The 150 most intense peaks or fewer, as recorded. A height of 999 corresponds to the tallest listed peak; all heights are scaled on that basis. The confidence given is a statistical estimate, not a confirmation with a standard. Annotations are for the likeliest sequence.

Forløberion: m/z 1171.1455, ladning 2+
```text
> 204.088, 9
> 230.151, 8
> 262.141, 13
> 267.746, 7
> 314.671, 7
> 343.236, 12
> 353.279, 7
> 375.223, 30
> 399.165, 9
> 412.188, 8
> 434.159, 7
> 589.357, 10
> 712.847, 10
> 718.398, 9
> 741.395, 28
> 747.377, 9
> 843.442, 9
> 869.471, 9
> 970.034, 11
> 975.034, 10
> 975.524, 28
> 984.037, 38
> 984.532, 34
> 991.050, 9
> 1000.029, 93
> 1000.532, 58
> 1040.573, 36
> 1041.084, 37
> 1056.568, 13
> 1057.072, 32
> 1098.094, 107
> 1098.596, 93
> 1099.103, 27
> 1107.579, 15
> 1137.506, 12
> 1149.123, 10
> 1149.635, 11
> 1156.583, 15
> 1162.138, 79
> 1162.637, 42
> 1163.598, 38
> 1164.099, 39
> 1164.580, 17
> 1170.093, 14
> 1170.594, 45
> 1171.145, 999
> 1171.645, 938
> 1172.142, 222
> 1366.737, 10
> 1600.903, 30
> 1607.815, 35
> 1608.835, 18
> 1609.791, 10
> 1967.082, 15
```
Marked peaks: 262.141 -> y2 +DK, 375.223 -> y3 +I, 589.357 -> y5 +TI, 718.398 -> y6 +E, 975.524 -> y9 +VGT, 1600.903 -> y15, 1000.029 -> y18^2+ +PWD, 1056.568 -> y19^2+ +L, 230.151 -> b2 +TK, 343.236 -> b3 +L, 741.395 -> b6 +PWD, 1366.737 -> b12, 1967.082 -> b18, 984.037 -> b18^2+, 1040.573 -> b19^2+ +I, 1098.094 -> b20^2+ +D, 1107.579 -> b10-17, 975.034 -> b18-18^2+, 1162.138 -> precursor-18^2+, 1171.145 -> precursor^2+, 399.165 -> int. PWD, 984.532 -> b18^2+ iso1, 1000.532 -> y18^2+ iso1, 1098.596 -> b20^2+ iso1, 1099.103 -> b20^2+ iso2, 1162.637 -> precursor-18^2+ iso1, 1171.645 -> precursor^2+ iso1, 1172.142 -> precursor^2+ iso2
Likeliest peptide: TKLPWDAVGRLEVGTETIIDK
How sure: 0.90
PTMs: none; Molecular formula: C105H173N27O33; Calculated monoisotopic mass: 2340.2689 Da; Precursor error: +3.2 ppm; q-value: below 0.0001; Protein's organism: Mus musculus; Observed mass: 2340.276 Da

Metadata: Source organism: Mus musculus. Sample conditions: material: primary hepatocytes; genotype: liver-specific Cluh knockout. Digestion protease: trypsin. Which instrument and fragmentation? Q Exactive and HCD.